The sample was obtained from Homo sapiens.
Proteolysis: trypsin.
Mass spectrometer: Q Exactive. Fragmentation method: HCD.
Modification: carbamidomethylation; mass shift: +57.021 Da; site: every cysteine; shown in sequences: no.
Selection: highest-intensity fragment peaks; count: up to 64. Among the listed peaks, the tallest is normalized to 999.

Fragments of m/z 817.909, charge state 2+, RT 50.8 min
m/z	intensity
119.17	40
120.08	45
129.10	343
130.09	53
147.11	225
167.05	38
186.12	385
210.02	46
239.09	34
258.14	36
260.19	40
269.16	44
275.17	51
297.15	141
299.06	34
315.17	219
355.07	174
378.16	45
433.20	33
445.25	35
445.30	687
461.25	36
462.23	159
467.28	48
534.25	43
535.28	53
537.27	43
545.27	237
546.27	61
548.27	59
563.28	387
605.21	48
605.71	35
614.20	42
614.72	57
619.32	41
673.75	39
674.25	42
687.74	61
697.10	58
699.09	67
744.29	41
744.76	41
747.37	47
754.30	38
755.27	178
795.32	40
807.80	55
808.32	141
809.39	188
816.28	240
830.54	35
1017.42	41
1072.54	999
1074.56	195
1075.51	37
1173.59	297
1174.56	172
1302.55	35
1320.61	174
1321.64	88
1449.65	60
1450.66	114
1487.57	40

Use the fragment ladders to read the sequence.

Precursor record: m/z 817.909 | charge 2+ | neutral mass 1633.803 Da.

y ions, from the C-terminus, starting at water plus a proton (19.018):
y1 147.11: +128.09 = K
y2 275.17: +128.06 = Q
y3 461.25: +186.08 = W
y4 548.27: +87.02 = S
y5 619.32: +71.05 = A
y6 747.37: +128.05 = Q
y(n) 1072.54: +325.17 = an open gap
y(n) 1173.59: +101.05 = T
Final y -> MH+: 461.22 = an open gap

b series from the N-terminal end, starting value H+ (1.007):
b2 186.12: +185.11 = a gap that fits G + K (order open)
b3 315.17: +129.05 = E
b4 462.23: +147.06 = F
b5 563.28: +101.05 = T
b(n) 1174.56: +611.28 = an open gap
The last b ion falls 442.24 short of MH+ minus water, which corresponds to an open gap

Combined: {185.11}EFT{325.17}QASWQK. These steps give only the mass of each gap.

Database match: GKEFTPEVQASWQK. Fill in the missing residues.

185.11: GK, 185.116 by calculation
325.17: PEV, 325.164 by calculation
Calculated mass 1633.810 Da; observed 1633.803 Da.

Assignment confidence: almost certain, 99%
Interpreted peaks:
F immonium: 120.08
y1-H2O: 129.10
y1-NH3: 130.09
y1: 147.11
b2: 186.12
y2-NH3: 258.14
y2: 275.17
b3-H2O: 297.15
b3: 315.17
int EFT: 378.16
y3: 461.25
b4: 462.23
a5: 535.28
b5-H2O: 545.27
y4: 548.27
b5: 563.28
y5: 619.32
y6: 747.37
p-NH3^2: 809.39
y9: 1072.54
y10: 1173.59
b11: 1174.56